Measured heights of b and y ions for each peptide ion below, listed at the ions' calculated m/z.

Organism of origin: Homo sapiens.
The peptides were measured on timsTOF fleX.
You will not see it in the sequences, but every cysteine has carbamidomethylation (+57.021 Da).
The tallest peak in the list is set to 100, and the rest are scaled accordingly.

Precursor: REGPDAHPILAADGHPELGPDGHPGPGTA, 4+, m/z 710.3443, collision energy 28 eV
(382.178 35) b7++
(402.198 14) y5+
(487.246 42) b9++
(499.251 5) y6+
(555.252 32) b5+
(626.289 22) b6+
(651.310 40) y14++
(672.339 100) b13++
(693.331 21) y8+
(700.849 32) b14++
(748.350 57) y16++
(763.348 37) b7+
(769.379 41) b15++
(805.863 35) y17++
(841.382 43) y18++
(876.900 44) y19++
(905.411 23) y10+
(933.442 45) y20++
(938.969 16) b18++
(962.433 16) y11+
(989.984 22) y21++
(1038.511 29) y22++
(1075.517 9) y12+
(1102.030 33) b22++
(1142.559 15) y24++

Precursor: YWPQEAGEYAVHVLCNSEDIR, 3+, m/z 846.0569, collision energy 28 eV
(288.203 56) y2+
(350.150 100) b2+
(621.798 75) y10++
(704.304 45) b5+
(716.320 77) b12++
(775.341 16) b6+
(788.383 68) y13++
(881.415 51) y15++
(893.378 18) y7+
(916.933 68) y16++
(981.455 47) y17++
(1045.484 47) y18++
(1094.010 81) y19++
(1124.984 43) b19++

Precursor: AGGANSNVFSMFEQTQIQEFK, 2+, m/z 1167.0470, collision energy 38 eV
(294.181 100) y2+
(551.282 38) y4+
(664.366 47) y5+
(671.311 61) b8+
(818.379 42) b9+
(893.473 10) y7+
(905.411 40) b10+
(1021.531 39) y8+